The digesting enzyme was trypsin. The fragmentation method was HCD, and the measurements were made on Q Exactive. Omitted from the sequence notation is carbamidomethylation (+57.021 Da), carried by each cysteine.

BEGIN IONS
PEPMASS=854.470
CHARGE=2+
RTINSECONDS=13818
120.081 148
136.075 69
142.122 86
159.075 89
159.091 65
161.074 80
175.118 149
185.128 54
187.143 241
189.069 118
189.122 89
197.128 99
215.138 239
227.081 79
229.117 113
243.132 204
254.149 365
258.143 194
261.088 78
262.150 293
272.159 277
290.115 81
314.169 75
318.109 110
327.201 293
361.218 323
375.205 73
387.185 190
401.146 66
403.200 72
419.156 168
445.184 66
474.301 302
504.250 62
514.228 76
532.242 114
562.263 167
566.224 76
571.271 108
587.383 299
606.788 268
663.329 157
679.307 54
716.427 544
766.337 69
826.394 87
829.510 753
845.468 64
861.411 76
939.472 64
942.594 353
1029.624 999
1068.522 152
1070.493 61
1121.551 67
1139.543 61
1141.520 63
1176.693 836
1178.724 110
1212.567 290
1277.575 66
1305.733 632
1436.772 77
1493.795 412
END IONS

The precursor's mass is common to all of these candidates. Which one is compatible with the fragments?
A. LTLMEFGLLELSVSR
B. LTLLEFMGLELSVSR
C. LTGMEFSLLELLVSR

Choose C, LTGMEFSLLELLVSR. Matched b and y ions stand at 5 for A, 5 for B and 20 for C.

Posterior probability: 99%
Peak annotations:
175.118 y1 +R
262.150 y2 +S
361.218 y3 +V
474.301 y4 +L
587.383 y5 +L
716.427 y6 +E
829.510 y7 +L
942.594 y8 +L
1029.624 y9 +S
1176.693 y10 +F
1305.733 y11 +E
1436.772 y12 +M
1493.795 y13 +G
215.138 b2 +LT
272.159 b3 +G
403.200 b4 +M
532.242 b5 +E
679.307 b6 +F
766.337 b7 +S
1121.551 b10 +LLE
197.128 b2-H2O
254.149 b3-H2O
514.228 b5-H2O
861.411 b8-H2O
187.143 a2
375.205 a4
845.468 parent-H2O++
159.075 int TG
161.074 int GM-CO
189.069 int GM
243.132 int LE
261.088 int ME
290.115 int TGM
318.109 int GME
419.156 int TGME
120.081 Imm-F